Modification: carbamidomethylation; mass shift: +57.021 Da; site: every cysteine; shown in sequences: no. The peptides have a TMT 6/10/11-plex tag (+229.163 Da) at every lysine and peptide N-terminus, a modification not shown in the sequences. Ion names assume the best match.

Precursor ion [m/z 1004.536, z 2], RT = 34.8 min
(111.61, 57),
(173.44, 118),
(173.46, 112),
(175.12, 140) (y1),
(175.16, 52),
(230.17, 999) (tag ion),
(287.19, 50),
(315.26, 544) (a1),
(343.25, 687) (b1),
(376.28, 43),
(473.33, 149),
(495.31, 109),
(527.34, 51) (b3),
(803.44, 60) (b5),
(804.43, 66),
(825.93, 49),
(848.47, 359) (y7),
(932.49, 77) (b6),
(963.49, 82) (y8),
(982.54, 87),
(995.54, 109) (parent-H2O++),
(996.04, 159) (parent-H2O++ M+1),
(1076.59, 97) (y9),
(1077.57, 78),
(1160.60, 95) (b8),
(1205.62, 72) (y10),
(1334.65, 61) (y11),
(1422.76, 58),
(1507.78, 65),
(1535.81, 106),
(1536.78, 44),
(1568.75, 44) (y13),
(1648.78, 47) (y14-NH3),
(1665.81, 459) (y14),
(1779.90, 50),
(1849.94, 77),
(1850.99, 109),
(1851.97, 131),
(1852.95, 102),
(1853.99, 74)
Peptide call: LPSFEELDTTNMLLR (99%)
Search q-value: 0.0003 | Observed mass: 2007.057 Da | Stretches of unproven order: T9-L14

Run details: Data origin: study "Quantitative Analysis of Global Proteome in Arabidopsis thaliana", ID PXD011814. This one is from Arabidopsis thaliana. Enzyme used for proteolysis: trypsin. Precursors were fragmented using HCD; instrument: Q Exactive.